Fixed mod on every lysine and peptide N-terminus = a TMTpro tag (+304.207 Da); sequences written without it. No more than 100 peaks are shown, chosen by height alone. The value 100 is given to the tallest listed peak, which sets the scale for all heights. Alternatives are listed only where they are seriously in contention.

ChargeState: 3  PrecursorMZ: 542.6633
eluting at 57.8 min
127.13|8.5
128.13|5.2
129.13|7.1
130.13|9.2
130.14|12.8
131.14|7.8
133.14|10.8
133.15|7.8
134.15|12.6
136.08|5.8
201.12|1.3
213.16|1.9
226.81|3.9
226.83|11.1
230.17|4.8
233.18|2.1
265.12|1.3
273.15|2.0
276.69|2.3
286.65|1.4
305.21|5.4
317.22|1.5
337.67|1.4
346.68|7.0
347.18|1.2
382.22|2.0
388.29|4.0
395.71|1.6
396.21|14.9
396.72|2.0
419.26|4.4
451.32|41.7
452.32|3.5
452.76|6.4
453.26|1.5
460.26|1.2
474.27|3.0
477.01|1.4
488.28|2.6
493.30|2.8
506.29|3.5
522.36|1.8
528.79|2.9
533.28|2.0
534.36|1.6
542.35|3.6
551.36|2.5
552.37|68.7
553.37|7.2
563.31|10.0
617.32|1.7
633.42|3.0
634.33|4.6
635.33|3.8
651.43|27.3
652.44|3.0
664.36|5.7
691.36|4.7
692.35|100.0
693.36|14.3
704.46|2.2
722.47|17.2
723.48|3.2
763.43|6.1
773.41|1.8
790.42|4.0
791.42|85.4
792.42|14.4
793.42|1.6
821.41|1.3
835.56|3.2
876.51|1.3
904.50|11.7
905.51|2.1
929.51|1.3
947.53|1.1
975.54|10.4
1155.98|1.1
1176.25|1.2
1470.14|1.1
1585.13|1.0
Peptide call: NSGEVLAVTK 99%
Calculated mass: 1624.9645 Da | Mass error: +2.2 ppm | Explained intensity: 82% | Bond coverage: 9 of 9 | Taxon: Bdellovibrio bacteriovorus | Measured neutral mass: 1624.968 Da | Order not fixed by the main ion series: none
Ion assignments: 127.13 reporter ion | 128.13 reporter ion | 129.13 reporter ion | 130.13 reporter ion | 130.14 reporter ion | 131.14 reporter ion | 133.14 reporter ion | 133.15 reporter ion | 134.15 reporter ion | 201.12 VT internal | 213.16 VL internal | 276.69 y2++ | 305.21 cleaved tag | 317.22 y3-H2O++ | 419.26 b1+ | 451.32 y1+ | 452.32 y1+ isotope | 488.28 b2-H2O+ | 506.29 b2+ | 534.36 y2-H2O+ | 552.37 y2+ | 553.37 y2+ isotope | 563.31 b3+ | 633.42 y3-H2O+ | 651.43 y3+ | 652.44 y3+ isotope | 664.36 a4+ | 692.35 b4+ | 693.36 b4+ isotope | 704.46 y4-H2O+ | 722.47 y4+ | 723.48 y4+ isotope | 763.43 a5+ | 773.41 b5-H2O+ | 791.42 b5+ | 792.42 b5+ isotope | 793.42 b5+ 2nd isotope | 835.56 y5+ | 876.51 a6+ | 904.50 b6+ | 905.51 b6+ isotope | 975.54 b7+

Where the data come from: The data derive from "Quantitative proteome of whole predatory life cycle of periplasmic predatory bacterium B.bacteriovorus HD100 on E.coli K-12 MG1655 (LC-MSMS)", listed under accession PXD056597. The origin of the sample is Bdellovibrio bacteriovorus HD100. The sample: strain: HD100 and K-12 MG1655; material: cell pellet; genotype: wild type; medium: Ca/HEPES buffer. Protease used: trypsin. Note that the instrument was Orbitrap Fusion Lumos.